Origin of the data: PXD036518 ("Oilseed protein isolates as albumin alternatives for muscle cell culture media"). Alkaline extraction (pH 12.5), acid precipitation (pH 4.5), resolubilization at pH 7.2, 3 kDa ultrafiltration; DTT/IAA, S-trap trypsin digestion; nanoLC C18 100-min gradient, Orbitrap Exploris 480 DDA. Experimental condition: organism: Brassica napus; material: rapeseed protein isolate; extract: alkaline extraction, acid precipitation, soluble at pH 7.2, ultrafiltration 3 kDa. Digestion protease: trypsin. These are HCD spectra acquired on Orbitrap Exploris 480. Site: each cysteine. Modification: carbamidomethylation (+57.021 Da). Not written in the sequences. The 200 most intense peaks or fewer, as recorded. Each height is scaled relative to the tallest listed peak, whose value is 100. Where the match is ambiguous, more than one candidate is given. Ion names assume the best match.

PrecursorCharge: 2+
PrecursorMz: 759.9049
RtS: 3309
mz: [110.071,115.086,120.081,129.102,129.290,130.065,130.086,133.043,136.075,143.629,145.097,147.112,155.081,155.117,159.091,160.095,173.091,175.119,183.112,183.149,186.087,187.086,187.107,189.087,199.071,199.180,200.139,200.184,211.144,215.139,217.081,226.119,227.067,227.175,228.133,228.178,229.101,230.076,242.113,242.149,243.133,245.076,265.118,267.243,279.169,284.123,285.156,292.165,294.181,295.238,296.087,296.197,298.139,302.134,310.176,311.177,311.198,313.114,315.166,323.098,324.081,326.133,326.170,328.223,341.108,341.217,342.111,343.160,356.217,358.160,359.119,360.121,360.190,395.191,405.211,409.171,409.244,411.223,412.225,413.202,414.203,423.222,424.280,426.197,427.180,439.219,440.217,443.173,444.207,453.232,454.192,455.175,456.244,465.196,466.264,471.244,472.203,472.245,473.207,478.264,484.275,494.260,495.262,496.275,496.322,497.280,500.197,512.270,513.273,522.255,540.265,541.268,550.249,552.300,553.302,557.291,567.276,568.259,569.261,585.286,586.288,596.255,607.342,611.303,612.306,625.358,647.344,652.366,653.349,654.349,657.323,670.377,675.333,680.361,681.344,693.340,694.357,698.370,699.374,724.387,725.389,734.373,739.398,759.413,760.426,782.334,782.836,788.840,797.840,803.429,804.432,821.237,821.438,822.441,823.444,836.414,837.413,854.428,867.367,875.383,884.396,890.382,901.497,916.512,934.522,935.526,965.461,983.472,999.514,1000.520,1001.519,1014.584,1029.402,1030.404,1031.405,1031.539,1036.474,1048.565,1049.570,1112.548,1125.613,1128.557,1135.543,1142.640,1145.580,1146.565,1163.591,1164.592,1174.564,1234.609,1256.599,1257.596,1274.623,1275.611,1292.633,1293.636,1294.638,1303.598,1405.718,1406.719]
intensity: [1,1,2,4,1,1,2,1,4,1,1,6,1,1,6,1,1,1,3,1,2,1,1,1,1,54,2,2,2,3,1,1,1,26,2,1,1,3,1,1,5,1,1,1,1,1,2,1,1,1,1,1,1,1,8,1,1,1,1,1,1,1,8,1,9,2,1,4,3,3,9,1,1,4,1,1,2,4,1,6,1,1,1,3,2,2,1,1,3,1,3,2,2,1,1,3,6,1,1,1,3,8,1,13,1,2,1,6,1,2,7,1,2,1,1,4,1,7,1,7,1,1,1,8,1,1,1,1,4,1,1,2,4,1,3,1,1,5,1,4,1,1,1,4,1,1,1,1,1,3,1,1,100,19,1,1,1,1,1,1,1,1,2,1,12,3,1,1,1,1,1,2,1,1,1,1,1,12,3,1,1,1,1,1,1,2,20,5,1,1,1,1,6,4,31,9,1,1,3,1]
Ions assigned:
y1	147.112
y2	310.176
y3	409.244
y4	496.275
y5	611.303
y6	724.387
y7	821.438
y7 2+	411.223
y8	934.522
y9	1048.565
y10	1163.591
y11	1292.633
y12	1405.718
b2	227.175
b3	356.217
b4	471.244
b5	585.286
b6	698.370
y1-H2O	129.102
y1-NH3	130.086
y2-H2O	292.165
y4-H2O	478.264
y7-H2O	803.429
y8-H2O	916.512
y9-NH3	1031.539
y10-H2O	1145.580
y10-NH3	1146.565
y11-H2O	1274.623
y11-NH3	1275.611
y12-H2O 2+	694.357
b4-H2O	453.232
b5-H2O	567.276
b5-NH3	568.259
b6-H2O	680.361
b6-NH3	681.344
a2	199.180
a3	328.223
a5	557.291
a6	670.377
int(LP-CO)	183.149
int(SV)	187.107
int(NL-CO)	200.139
int(LP)	211.144
int(LE-CO)	215.139
int(ED-CO)	217.081
int(ED-H2O)	227.067
int(NL)	228.133
int(DN)	230.076
int(LE)	243.133
int(ED)	245.076
int(DSV-H2O)	284.123
int(DSV)	302.134
int(PLD)	326.170
int(EDN-H2O)	341.108
int(DNL)	343.160
int(LED)	358.160
int(EDN)	359.119
int(PLDS)	413.202
int(DNLP)	440.217
int(DSVY)	465.196
int(LEDN)	472.203
int(PLDSV)	512.270
int(PLDSVY)	675.333
immonium Y	136.075
a2 M+1	200.184
b2 M+1	228.178
y2 M+1	311.177
int(EDN-H2O) M+1	342.111
int(EDN) M+1	360.121
int(PLDS) M+1	414.203
b4 M+1	472.245
int(LEDN) M+1	473.207
y4 M+1	497.280
int(PLDSV) M+1	513.273
b5-NH3 M+1	569.261
b5 M+1	586.288
y5 M+1	612.306
b6 M+1	699.374
y6 M+1	725.389
y7-H2O M+1	804.432
y7 M+1	822.441
y7 M+2	823.444
y8 M+1	935.526
y9 M+1	1049.570
y10 M+1	1164.592
y11 M+1	1293.636
y11 M+2	1294.638
y12 M+1	1406.719
Top candidate: LLEDNLPLDSVYK
Match confidence: 0.99
Formula: C69H111N15O23
Theoretical neutral mass: 1517.7977 Da
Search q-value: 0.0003
Stretches of unproven order: none